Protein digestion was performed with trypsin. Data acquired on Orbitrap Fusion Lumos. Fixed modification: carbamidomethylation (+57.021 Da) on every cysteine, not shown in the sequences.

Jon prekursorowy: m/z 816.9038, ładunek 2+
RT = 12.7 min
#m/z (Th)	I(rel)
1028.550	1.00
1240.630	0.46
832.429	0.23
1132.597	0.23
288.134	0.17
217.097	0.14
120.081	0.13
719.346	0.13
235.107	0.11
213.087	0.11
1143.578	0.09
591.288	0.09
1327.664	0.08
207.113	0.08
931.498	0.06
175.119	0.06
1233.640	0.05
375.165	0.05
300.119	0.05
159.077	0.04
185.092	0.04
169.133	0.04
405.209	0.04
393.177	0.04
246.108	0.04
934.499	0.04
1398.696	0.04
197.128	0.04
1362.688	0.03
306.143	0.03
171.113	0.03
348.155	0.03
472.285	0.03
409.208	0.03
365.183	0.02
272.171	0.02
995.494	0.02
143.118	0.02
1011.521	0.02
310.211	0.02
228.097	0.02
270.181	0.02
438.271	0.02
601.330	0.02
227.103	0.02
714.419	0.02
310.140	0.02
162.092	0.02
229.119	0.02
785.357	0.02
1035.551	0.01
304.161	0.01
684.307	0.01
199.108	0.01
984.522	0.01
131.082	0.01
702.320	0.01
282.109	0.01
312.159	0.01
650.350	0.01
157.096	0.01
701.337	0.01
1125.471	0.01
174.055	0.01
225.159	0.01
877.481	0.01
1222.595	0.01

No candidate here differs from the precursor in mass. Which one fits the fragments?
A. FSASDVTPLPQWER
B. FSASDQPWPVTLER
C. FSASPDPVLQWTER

Choice C, FSASPDPVLQWTER. Matches (b and y ions) = 9 for A, 9 for B and 15 for C.

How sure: 99%
Matched peaks:
175.119,y1
304.161,y2
405.209,y3
591.288,y4
719.346,y5
832.429,y6
931.498,y7
1028.550,y8
1143.578,y9
1240.630,y10
1327.664,y11
1398.696,y12
235.107,b2
306.143,b3
393.177,b4
701.337,y5-H2O
1011.521,y8-NH3
217.097,b2-H2O
288.134,b3-H2O
375.165,b4-H2O
207.113,a2
365.183,a4
131.082,internal SA-CO
157.096,internal SP-CO
159.077,internal SA
169.133,internal PV-CO
185.092,internal SP
197.128,internal PV
213.087,internal PD
228.097,internal SAS-H2O
246.108,internal SAS
282.109,internal SPD-H2O
300.119,internal SPD
310.140,internal PDP
310.211,internal PVL
409.208,internal PDPV
438.271,internal PVLQ
650.350,internal PDPVLQ
120.081,F immonium